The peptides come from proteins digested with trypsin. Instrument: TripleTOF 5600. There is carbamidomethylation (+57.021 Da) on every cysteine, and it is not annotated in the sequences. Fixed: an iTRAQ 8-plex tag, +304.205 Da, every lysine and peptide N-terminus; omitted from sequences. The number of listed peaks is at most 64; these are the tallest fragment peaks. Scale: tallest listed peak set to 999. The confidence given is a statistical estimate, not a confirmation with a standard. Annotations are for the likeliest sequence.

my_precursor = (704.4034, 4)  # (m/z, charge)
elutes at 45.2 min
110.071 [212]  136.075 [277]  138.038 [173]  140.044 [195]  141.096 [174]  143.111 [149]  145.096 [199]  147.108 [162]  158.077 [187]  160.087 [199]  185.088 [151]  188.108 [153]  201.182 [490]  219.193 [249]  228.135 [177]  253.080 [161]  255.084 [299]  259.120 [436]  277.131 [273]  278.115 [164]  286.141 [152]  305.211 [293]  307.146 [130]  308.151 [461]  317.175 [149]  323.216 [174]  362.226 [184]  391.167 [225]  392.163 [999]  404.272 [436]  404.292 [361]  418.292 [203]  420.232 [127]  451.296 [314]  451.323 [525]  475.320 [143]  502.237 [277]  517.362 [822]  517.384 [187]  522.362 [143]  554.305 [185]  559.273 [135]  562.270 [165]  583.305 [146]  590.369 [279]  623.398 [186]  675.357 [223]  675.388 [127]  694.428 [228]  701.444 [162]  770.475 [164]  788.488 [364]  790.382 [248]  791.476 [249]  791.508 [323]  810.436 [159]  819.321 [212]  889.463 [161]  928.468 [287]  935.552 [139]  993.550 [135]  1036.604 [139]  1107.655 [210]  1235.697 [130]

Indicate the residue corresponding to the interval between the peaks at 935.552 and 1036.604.
The spacing comes out at 101.052. That corresponds to threonine (T), residue mass 101.048.

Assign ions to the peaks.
[(451.323, "y1 +K"), (522.362, "y2 +A"), (623.398, "y3 +T"), (694.428, "y4 +A"), (791.508, "y5 +P"), (517.362, "b2 +VL"), (701.444, "b4 +PS"), (788.488, "b5 +S"), (935.552, "b6 +F"), (1036.604, "b7 +T"), (1107.655, "b8 +A"), (1235.697, "y9-NH3"), (770.475, "b5-H2O")]

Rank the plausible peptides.
VLPSSFTAVQVENVTFPATAK
Assignment confidence: firm

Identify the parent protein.
Chalcone-flavonone isomerase family protein (Ahy_B09g099540, A0A444XU33), residues 2 to 22.